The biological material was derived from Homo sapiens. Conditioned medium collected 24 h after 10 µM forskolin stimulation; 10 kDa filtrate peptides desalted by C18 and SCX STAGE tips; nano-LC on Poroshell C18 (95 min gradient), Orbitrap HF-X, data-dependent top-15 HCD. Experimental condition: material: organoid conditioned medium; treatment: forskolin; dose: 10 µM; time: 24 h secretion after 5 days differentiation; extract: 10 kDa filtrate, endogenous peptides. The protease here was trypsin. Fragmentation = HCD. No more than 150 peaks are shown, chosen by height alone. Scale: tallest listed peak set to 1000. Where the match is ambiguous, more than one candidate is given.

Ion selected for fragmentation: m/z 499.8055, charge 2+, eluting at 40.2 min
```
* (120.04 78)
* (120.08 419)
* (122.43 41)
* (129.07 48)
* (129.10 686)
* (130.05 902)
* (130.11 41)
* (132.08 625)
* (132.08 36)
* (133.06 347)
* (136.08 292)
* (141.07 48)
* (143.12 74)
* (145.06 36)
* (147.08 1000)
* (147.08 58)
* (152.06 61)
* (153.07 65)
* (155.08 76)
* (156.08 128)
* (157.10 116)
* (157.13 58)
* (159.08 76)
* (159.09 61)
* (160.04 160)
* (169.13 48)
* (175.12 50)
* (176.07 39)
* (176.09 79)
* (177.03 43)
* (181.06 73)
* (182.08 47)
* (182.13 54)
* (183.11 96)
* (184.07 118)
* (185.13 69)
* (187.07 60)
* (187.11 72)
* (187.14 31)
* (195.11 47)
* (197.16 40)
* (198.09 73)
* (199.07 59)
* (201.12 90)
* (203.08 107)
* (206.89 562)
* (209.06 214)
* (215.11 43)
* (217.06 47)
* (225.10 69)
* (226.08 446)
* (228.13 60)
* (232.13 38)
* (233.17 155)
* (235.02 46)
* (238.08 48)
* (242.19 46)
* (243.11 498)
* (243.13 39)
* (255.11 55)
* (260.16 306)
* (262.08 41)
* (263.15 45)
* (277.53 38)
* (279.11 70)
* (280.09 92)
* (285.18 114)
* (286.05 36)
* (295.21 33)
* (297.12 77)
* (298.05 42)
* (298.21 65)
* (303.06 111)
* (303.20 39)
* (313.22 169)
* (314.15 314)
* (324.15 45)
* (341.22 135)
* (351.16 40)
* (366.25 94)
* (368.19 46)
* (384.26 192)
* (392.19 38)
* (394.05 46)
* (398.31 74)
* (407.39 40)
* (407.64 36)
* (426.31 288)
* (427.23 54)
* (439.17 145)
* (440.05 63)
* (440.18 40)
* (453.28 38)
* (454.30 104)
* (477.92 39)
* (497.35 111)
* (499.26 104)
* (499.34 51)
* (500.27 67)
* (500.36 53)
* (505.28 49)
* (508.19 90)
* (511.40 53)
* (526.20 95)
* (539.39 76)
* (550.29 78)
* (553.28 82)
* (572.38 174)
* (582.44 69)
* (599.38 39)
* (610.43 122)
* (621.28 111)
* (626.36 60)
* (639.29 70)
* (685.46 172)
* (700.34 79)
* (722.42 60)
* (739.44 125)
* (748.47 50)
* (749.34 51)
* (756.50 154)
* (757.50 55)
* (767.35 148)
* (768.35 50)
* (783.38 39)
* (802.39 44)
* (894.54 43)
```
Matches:
- NQAIKALLQ 99%
Modified residues: none; Monoisotopic mass: 997.5920 Da; Protein match: Myotrophin (MTPN, P58546); Protein positions: 110-118; Neutral mass: 997.596 Da; Specificity: one end was not made by the enzyme
Matched peaks: y1 = 147.08; y2 = 260.16; y5 = 572.38; y6 = 685.46; y7 = 756.50; b2 = 243.11; b3 = 314.15; b4 = 427.23; b6 = 626.36; b7 = 739.44; y1-H2O = 129.07; y1-NH3 = 130.05; y2-NH3 = 243.13; b2-H2O = 225.10; b2-NH3 = 226.08; b3-NH3 = 297.12; b7-NH3 = 722.42; a2 = 215.11; internal-ALL = 298.21; internal-AIK = 313.22; internal-AIKA = 384.26; internal-IKAL = 426.31; y7 13C = 757.50